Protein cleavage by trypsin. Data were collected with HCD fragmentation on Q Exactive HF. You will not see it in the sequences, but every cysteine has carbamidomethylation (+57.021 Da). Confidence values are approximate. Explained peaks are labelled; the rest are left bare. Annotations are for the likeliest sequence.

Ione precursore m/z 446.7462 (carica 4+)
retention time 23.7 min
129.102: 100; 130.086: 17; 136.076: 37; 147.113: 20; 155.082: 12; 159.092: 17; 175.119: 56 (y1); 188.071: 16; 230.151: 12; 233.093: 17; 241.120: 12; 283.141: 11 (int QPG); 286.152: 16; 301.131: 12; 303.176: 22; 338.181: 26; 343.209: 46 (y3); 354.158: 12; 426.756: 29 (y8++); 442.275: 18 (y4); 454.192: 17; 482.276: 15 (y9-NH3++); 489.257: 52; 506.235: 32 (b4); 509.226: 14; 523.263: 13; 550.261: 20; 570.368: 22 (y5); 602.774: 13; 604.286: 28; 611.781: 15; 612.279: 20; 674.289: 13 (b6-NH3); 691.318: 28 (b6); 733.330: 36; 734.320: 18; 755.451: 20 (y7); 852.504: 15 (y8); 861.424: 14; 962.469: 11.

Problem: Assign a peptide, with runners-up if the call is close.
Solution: FRSDQGLQPGQKVPAR
Posterior probability: 99%

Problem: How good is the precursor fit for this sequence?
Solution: Theoretical m/z = 446.7445, thus error = +3.8 ppm.